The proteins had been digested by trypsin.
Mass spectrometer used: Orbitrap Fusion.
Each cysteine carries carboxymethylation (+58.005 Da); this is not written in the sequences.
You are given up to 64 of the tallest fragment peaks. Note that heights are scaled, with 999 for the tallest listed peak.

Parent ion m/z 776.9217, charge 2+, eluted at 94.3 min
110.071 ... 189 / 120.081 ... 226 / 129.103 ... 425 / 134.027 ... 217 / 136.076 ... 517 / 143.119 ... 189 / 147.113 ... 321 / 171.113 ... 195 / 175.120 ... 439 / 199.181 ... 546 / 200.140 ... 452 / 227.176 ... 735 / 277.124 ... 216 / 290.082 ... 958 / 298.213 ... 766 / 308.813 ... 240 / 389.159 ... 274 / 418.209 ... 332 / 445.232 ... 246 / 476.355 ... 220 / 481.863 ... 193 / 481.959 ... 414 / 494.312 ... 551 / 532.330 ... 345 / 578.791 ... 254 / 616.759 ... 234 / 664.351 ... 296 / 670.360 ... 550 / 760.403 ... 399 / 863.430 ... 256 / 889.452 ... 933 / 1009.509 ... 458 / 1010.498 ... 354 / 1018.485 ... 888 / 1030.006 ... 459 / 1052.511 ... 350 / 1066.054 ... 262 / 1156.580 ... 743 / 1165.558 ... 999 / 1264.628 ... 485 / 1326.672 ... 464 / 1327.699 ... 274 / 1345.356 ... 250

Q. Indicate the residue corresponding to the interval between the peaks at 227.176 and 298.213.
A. Between the peaks lies a gap of 71.037, matching alanine (A), for which the residue mass is 71.037.

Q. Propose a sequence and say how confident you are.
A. LIAVFEEQEPLHK - 99%

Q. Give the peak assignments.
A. y1 147.113 | y4 494.312 | y8 1009.509 | y9^2 578.791 | y11 1326.672 | b2 227.176 | b3 298.213 | b10 1156.580 | y1-18 129.103 | y7-17 863.430 | a2 199.181 | immonium H 110.071 | immonium F 120.081

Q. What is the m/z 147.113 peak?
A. The peak at m/z 147.113 comes from y1, that is, the last residue (K), charge 1+.

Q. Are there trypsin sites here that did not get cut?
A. No.

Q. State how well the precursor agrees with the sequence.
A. Calculation gives m/z 776.9221, hence an error of -0.5 ppm.